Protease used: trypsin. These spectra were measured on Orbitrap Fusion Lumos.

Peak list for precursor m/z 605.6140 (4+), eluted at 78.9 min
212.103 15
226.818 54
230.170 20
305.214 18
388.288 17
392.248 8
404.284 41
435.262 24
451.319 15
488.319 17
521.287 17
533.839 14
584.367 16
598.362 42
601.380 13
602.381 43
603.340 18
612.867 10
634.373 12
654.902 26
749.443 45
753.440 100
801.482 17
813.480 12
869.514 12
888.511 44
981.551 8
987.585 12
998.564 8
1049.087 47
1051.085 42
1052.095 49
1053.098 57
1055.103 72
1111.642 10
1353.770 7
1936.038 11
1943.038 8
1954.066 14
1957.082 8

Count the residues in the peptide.
Length: 12 residues.

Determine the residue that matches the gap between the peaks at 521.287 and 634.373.
A difference of 113.086 is observed; it matches leucine or isoleucine (L/I), residue mass 113.084.

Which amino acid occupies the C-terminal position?
Arginine [R].

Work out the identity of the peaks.
869.514 -> y4; 435.262 -> y4^2; 998.564 -> y5; 1111.642 -> y6; 612.867 -> y7^2; 1353.770 -> y8; 392.248 -> b1; 521.287 -> b2; 634.373 -> b3; 533.839 -> b4^2; 598.362 -> b5^2; 654.902 -> b6^2; 305.214 -> cleaved tag

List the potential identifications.
[+304.2071]-SEIK[+304.2071]ELLEFK[+304.2071]DR (99%)

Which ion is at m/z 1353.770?
You are looking at y8 at m/z 1353.770, which corresponds to the last 8 residues (ELLEFKDR), charge 1+.

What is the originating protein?
Uncharacterized protein (Bd1687, Q6MME7), residues 203 to 214.